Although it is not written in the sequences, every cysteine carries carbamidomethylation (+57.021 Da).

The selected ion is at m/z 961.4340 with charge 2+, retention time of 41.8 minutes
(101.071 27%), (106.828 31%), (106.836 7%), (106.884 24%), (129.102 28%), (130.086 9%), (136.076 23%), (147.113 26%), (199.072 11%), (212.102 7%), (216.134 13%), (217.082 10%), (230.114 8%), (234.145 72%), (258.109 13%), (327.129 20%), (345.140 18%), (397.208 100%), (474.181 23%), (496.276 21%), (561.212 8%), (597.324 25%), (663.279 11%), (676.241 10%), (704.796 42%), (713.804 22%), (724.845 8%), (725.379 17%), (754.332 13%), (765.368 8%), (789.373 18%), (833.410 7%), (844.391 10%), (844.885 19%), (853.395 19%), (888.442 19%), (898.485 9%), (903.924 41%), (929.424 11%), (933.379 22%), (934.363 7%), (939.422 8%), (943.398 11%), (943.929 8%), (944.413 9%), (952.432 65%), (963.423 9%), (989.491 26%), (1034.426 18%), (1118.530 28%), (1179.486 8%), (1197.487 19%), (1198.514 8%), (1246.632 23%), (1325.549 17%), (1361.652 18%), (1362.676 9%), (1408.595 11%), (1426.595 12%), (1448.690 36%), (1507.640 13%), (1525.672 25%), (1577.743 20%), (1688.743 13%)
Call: DTQESDKETYQTVYSK (almost certain)
Modified residues: none
Elemental formula: C81H124N20O34
Assigned peaks: 147.113 -> y1 +K, 234.145 -> y2 +S, 397.208 -> y3 +Y, 496.276 -> y4 +V, 597.324 -> y5 +T, 725.379 -> y6 +Q, 888.442 -> y7 +Y, 989.491 -> y8 +T, 1118.530 -> y9 +E, 1246.632 -> y10 +K, 1361.652 -> y11 +D, 1448.690 -> y12 +S, 724.845 -> y12^2+, 1577.743 -> y13 +E, 789.373 -> y13^2+, 853.395 -> y14^2+ +Q, 903.924 -> y15^2+ +T, 217.082 -> b2 +DT, 345.140 -> b3 +Q, 474.181 -> b4 +E, 561.212 -> b5 +S, 676.241 -> b6 +D, 933.379 -> b8 +KE, 1034.426 -> b9 +T, 1197.487 -> b10 +Y, 1325.549 -> b11 +Q, 663.279 -> b11^2+, 1426.595 -> b12 +T, 713.804 -> b12^2+, 1525.672 -> b13 +V, 1688.743 -> b14 +Y, 129.102 -> y1-H2O, 130.086 -> y1-NH3, 216.134 -> y2-H2O, 844.391 -> y14-H2O^2+, 844.885 -> y14-NH3^2+, 199.072 -> b2-H2O, 327.129 -> b3-H2O, 1179.486 -> b10-H2O, 1408.595 -> b12-H2O, 704.796 -> b12-H2O^2+, 1507.640 -> b13-H2O, 754.332 -> b13-H2O^2+, 952.432 -> p-H2O^2+, 212.102 -> internal-TQ-H2O, 230.114 -> internal-TQ, 258.109 -> internal-QE, 101.071 -> Imm-Q, 136.076 -> Imm-Y

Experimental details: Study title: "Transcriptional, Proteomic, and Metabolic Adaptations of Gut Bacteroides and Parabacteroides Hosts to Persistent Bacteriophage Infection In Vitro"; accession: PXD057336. Proteolytic enzyme: trypsin. Acquired on Orbitrap Exploris 480 with HCD.